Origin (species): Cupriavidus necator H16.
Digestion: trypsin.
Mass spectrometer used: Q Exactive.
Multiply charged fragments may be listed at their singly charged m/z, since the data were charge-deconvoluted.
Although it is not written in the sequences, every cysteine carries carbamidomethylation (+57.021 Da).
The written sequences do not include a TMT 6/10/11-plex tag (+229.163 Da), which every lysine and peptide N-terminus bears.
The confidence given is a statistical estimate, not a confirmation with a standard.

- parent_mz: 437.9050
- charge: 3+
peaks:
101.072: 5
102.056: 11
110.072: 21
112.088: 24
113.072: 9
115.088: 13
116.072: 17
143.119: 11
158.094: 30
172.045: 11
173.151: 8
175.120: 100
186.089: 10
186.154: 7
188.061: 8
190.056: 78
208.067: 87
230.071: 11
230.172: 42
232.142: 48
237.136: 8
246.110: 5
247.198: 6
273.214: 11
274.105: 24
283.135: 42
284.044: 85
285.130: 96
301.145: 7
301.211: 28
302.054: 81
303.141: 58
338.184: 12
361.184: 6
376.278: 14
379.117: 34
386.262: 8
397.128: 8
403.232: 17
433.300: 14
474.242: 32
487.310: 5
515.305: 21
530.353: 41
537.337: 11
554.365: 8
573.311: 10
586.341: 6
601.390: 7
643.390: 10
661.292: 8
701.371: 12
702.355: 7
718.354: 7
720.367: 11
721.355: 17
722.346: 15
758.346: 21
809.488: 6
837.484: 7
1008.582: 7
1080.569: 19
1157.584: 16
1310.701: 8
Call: APRPGEQDGR
Probability: 0.99
Modifications: only the fixed ones | Formula: C51[13C]4H91N18[15N]O18 | Bond coverage: 6 of 9 | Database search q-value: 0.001 | Source protein: Guanylate kinase (gmk, Q0KD23) | Protein's organism: Cupriavidus necator | Measured neutral mass: 1310.693 Da | Order not fixed by the main ion series: P2-R3, G5-E6, Q7-D8
Peak labels: 101.072 [imm Q], 102.056 [imm E], 112.088 [imm R-NH3], 158.094 [y1-NH3], 175.120 [y1], 230.172 [whole tag], 232.142 [y2], 273.214 [a1], 301.211 [b1], 537.337 [b3-NH3], 554.365 [b3], 661.292 [y6], 758.346 [y7], 809.488 [a6], 837.484 [b6], 1080.569 [b8]